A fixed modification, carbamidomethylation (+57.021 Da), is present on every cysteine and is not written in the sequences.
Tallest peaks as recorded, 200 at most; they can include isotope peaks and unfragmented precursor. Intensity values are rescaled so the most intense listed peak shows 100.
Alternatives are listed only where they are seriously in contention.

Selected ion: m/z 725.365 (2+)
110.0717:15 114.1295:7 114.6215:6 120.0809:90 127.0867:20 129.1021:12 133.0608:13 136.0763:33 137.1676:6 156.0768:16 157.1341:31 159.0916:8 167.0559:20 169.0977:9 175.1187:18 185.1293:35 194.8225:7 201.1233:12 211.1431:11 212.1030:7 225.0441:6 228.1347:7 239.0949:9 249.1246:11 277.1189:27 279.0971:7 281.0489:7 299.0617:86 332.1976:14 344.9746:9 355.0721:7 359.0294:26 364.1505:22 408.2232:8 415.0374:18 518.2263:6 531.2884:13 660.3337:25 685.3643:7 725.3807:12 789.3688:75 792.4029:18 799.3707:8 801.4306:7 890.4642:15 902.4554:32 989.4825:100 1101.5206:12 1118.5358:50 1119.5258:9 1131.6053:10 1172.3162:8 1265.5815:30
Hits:
* ALFESIEEDQIR | very strong, 99%
Calculated mass: 1448.7147 Da
Bond coverage: 8 of 11
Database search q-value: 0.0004
Taxon: Pseudomonas aeruginosa
Order not shown by the fragments: A1-L2, D9-I11
Fragment annotation: {"120.08": "Imm-F", "157.13": "a2+", "175.12": "y1+", "185.13": "b2+", "201.12": "int SI", "249.12": "int FE-CO", "277.12": "int FE", "332.20": "b3+", "364.15": "int FES", "531.29": "y4+", "660.33": "y5+", "789.37": "y6+", "902.46": "y7+", "989.48": "y8+", "1101.52": "y9-NH3+", "1118.54": "y9+", "1265.58": "y10+"}

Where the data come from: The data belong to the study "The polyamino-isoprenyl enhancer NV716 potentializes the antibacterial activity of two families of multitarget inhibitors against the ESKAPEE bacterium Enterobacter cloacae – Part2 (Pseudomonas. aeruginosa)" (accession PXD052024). Species of origin: Pseudomonas aeruginosa BWHPSA046. Recorded for this sample: strain: PAO1; material: total cell lysate; extract: streptavidin enrichment of desthiobiotin-clicked proteins. For digestion, trypsin was used. The measurements were made on Q Exactive Plus. Fragment m/z values are singly charged equivalents where a charge could be assigned, and as recorded otherwise.